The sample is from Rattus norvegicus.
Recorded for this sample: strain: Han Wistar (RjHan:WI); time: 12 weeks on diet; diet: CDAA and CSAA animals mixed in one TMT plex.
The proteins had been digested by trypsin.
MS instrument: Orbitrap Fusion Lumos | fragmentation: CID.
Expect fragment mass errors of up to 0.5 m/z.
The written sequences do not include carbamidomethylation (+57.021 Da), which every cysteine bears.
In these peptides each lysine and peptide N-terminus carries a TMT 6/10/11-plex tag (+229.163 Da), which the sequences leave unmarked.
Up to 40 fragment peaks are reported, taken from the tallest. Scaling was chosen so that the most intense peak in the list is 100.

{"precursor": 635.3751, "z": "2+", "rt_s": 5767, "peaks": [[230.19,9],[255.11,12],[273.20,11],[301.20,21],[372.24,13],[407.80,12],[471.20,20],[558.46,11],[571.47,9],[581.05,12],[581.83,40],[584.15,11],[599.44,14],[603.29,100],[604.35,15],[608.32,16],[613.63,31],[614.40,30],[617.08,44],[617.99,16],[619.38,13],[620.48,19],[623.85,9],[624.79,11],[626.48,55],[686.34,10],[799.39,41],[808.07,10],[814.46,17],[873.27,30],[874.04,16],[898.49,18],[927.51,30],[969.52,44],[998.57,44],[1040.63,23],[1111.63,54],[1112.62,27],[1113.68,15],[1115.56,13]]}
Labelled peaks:
* 799.39 = y7+
* 898.49 = y8+
* 969.52 = y9+
* 301.20 = b1+
* 372.24 = b2+
* 471.20 = b3+
* 558.46 = b4+
* 686.34 = b5+
* 814.46 = b6+
* 927.51 = b7+
* 998.57 = b8+
* 255.11 = y2-NH3+
* 273.20 = a1+
* 626.48 = p-H2O++
Candidates: {"AAVSQQLAPR": "99%"}
Mods: only the fixed ones
Molecular formula: C52[13C]4H97N16[15N]O16
Calculated mass: 1268.7404 Da
Explained intensity: 37%
Bonds covered: 8 of 9
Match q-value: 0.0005
Cleavage: one end was not made by the enzyme